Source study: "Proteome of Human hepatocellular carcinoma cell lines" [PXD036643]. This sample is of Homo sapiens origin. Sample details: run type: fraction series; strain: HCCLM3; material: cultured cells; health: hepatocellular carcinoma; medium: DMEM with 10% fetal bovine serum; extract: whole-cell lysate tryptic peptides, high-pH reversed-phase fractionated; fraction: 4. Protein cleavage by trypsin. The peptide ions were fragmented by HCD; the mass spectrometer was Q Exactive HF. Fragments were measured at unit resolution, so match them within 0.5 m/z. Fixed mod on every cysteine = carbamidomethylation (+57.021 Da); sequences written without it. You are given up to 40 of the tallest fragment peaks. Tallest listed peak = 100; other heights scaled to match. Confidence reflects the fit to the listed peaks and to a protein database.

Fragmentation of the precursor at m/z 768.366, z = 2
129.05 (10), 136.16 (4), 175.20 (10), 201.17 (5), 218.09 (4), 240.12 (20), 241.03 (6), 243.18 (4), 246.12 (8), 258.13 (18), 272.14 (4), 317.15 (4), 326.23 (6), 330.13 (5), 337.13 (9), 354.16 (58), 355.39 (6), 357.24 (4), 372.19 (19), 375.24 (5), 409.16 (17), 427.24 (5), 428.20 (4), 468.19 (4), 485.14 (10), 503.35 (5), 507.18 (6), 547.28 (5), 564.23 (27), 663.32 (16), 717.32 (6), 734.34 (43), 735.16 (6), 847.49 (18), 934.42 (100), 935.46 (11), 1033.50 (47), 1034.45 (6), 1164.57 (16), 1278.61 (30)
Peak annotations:
- 175.20: y1
- 240.12: b2-H2O
- 258.13: b2
- 330.13: y3-NH3
- 354.16: b3-H2O
- 372.19: b3
- 468.19: y9++
- 485.14: b4-H2O
- 503.35: b4
- 507.18: y4
- 547.28: y5-NH3
- 564.23: y5
- 663.32: y6
- 717.32: y7-NH3
- 734.34: y7
- 735.16: y7 iso1
- 847.49: y8
- 934.42: y9
- 935.46: y9 iso1
- 1033.50: y10
- 1034.45: y10 iso1
- 1164.57: y11
- 1278.61: y12
Match: EQNMVSIAVGCATR
Est. probability: 99%
Mods: only the fixed ones
Formula: C61H106N20O22S2
Calculated monoisotopic mass: 1534.7232 Da
Bond coverage: 10 of 13
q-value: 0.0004
Source protein: Transketolase (TKT, P29401)
Position in protein: 366-379
Organism: Homo sapiens
Observed mass: 1534.717 Da
Specificity: one end was not made by the enzyme